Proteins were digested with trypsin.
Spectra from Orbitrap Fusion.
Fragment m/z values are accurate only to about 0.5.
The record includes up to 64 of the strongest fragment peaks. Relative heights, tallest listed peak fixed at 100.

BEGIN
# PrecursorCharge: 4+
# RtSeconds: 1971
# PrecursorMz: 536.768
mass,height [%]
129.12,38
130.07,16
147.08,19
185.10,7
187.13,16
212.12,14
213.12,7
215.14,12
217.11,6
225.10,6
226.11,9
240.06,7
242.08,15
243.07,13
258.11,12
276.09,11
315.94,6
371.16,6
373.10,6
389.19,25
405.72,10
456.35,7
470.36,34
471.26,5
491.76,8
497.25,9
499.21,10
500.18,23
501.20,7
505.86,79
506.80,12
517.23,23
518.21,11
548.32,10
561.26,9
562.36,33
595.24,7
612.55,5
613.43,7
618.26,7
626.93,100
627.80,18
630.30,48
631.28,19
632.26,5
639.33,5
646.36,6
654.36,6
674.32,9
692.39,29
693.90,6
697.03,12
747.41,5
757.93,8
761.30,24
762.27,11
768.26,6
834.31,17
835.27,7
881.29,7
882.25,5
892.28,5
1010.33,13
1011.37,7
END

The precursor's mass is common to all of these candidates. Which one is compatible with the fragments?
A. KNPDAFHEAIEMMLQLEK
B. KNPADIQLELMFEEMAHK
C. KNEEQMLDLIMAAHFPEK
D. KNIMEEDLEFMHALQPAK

A

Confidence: near certain, 99%
Peak labels:
ion	m/z
b11^2	626.93
b9^2	505.86
y5	630.30
y1-H2O	129.12
b8^2	470.36
b10^2	562.36
b12^2	692.39
y3	389.19
y6	761.30
y4	517.23
y4-NH3	500.18
y1	147.08
y5 13C	631.28
b9	1010.33
a2	215.14
y2-H2O	258.11
y2	276.09
y6 13C	762.27
y4 13C	518.21
b7^2	405.72
y4-H2O	499.21
b2-NH3	226.11
b13^2	757.93
b9 13C	1011.37
y4-NH3 13C	501.20
y3-H2O	371.16
b2-H2O	225.10
y7	892.28